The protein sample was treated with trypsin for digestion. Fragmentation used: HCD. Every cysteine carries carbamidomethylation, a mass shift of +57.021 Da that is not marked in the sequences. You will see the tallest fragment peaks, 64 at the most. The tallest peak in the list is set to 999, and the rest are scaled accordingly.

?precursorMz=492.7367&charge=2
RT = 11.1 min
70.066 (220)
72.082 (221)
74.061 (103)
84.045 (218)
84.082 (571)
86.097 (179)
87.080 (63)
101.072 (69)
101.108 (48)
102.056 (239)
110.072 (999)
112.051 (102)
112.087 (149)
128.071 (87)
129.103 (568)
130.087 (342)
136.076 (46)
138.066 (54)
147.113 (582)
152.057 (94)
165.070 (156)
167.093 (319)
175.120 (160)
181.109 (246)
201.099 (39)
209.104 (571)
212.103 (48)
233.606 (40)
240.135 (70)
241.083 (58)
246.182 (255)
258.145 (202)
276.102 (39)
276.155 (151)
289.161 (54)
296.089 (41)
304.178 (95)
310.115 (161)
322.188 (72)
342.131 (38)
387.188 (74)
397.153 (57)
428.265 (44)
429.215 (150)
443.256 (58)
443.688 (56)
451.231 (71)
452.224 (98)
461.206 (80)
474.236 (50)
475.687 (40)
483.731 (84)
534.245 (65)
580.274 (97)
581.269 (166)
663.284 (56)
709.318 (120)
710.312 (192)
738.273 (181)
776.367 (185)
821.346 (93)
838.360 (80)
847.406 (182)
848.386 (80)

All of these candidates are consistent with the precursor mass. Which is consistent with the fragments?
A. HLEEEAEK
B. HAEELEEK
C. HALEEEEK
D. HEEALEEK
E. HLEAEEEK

C, i.e. HALEEEEK.

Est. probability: 99%
Fragment ions: {"147.113": "y1 +K", "276.155": "y2 +E", "534.245": "y4 +EE", "663.284": "y5 +E", "776.367": "y6 +L", "847.406": "y7 +A", "209.104": "b2 +HA", "322.188": "b3 +L", "451.231": "b4 +E", "580.274": "b5 +E", "709.318": "b6 +E", "838.360": "b7 +E", "129.103": "y1-H2O", "130.087": "y1-NH3", "258.145": "y2-H2O", "387.188": "y3-H2O", "304.178": "b3-H2O", "181.109": "a2", "483.731": "precursor-H2O++", "84.045": "imm E-H2O", "84.082": "imm K-NH3", "86.097": "imm L/I", "101.108": "imm K", "102.056": "imm E", "110.072": "imm H"}